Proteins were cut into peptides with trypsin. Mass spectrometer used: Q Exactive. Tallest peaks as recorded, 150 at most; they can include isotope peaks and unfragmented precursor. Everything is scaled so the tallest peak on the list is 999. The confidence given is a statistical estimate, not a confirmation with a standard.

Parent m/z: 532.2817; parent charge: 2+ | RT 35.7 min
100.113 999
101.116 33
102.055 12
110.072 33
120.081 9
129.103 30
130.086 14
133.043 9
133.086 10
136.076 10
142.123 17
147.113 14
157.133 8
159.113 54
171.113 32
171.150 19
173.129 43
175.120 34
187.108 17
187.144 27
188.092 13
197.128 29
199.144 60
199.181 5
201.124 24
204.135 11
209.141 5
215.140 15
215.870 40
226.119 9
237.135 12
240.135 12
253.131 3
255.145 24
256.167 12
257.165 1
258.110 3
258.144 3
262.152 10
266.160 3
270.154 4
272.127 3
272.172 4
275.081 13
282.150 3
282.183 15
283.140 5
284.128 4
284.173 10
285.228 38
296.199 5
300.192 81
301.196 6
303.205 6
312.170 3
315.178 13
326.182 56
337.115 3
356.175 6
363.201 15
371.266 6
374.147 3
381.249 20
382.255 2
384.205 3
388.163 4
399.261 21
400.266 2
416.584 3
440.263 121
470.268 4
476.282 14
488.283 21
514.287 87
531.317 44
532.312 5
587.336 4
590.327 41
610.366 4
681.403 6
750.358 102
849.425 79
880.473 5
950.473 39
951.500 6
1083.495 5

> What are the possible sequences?
* ITVC(cam)NITSR, confident, 99%

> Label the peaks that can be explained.
175.12  y1
262.15  y2
363.20  y3
476.28  y4
590.33  y5
750.36  y6
849.43  y7
950.47  y8
215.14  b2
197.13  b2-H2O
296.20  b3-H2O
187.14  a2
133.04  imm C(cam)

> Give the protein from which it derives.
Eosinophil cationic-type ribonuclease 3 (Ear3, O35290), residues 103 to 111 (not unique: other genes encoding it, 4).

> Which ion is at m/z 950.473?
The ion y8 accounts for m/z 950.473: the last 8 residues (TVCNITSR), charge 1+.

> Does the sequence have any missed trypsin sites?
It has none.

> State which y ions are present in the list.
y1, y2, y3, y4, y5, y6, y7 and y8.